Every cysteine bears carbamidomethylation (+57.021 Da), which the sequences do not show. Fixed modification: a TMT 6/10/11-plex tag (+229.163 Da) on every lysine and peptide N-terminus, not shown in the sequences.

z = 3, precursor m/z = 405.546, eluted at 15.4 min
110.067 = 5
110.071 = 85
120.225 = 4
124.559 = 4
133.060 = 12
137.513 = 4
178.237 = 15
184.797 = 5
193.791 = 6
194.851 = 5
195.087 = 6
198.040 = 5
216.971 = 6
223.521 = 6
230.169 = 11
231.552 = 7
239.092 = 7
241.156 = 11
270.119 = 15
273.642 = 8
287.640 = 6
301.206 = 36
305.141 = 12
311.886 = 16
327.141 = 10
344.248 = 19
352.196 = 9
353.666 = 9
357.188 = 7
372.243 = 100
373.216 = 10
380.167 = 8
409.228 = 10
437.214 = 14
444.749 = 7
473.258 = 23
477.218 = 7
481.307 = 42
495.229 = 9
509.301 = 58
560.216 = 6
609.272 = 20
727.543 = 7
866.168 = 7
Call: AAHPPNAGHN
P(correct): 99%
Modified residues: only the fixed ones; Chemical formula: C49[13C]4H80N17[15N]O15; Calculated monoisotopic mass: 1213.6155 Da; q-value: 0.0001; Precursor neutral mass: 1213.616 Da; Residues whose order the peaks leave open: P5-N6
Ions assigned:
110.071	imm H
133.060	y1
195.087	GH internal
230.169	tag ion
270.119	y2
301.206	b1
305.141	y6^2
327.141	y3
344.248	a2
353.666	y7^2
372.243	b2
380.167	y4-18
409.228	b6^2
437.214	PPNAG internal
444.749	b7^2
473.258	b8^2
477.218	PNAGH internal
481.307	a3
509.301	b3
609.272	y6

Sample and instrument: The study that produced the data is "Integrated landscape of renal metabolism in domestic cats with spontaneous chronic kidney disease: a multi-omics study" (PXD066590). The material is from Felis catus. Recorded for this sample: material: kidney cortex. Proteolysis was carried out with trypsin. Instrument of acquisition: Orbitrap Fusion Lumos.